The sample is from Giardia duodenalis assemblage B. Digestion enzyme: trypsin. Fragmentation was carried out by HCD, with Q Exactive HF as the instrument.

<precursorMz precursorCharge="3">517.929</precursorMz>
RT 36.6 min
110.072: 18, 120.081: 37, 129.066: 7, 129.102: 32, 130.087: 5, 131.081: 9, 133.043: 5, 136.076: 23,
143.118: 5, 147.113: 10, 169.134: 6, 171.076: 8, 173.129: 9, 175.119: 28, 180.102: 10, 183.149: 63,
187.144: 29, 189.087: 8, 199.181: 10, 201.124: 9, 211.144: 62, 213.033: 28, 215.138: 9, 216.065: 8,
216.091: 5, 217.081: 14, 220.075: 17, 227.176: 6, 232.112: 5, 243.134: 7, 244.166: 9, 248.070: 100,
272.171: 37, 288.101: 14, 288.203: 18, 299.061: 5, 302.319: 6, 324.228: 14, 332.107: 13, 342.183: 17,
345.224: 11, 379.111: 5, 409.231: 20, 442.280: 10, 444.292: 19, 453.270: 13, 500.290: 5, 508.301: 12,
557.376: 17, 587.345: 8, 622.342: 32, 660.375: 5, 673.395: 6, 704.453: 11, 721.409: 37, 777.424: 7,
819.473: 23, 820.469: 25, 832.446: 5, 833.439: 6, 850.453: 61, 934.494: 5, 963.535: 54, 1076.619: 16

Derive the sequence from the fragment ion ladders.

Neutral mass 1550.765 Da (precursor m/z 517.929, 3+).

y ladder, starting at 19.018 for water plus a proton, read from the C-terminus:
y1 175.119: +156.101 = R
y2 272.171: +97.052 = P
y3 409.231: +137.060 = H
y4 508.301: +99.070 = V
y5 622.342: +114.041 = N
y6 721.409: +99.067 = V
y7 850.453: +129.044 = E
y8 963.535: +113.082 = L/I
y9 1076.619: +113.084 = L/I
Intact peptide (MH+) less the final y ion: 475.15 = residues not identified by this step

In the b series, reading runs from the N-terminus and begins at a proton (1.007):
b2 248.070: +247.063 = perhaps C(+57.02) + S (order unknown)
b3 379.111: +131.041 = M

Given the precursor mass, the b ion at 379.111 and the y ion at 1076.619 break bonds that are 97.05 apart: P

Together the steps give [247.063 Da]MPLLEVNVHPR, with each open stretch written as its mass. Any L could be I.

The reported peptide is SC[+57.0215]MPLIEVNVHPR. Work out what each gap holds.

The gap of 247.063 is SC[+57.0215], calculated 247.063.
The peptide's calculated mass is 1550.770 Da.

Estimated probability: 0.99
Ions assigned: 175.119 is y1, 272.171 is y2, 409.231 is y3, 508.301 is y4, 622.342 is y5, 721.409 is y6, 850.453 is y7, 963.535 is y8, 1076.619 is y9, 587.345 is y10++, 248.070 is b2, 379.111 is b3, 832.446 is y7-H2O, 220.075 is a2, 183.149 is PL-CO internal, 199.181 is LI-CO internal, 211.144 is PL internal, 215.138 is IE-CO internal, 227.176 is LI internal, 243.134 is IE internal, 324.228 is PLI internal, 342.183 is MPL internal, 453.270 is PLIE internal, 110.072 is immonium H, 133.043 is immonium C(cam)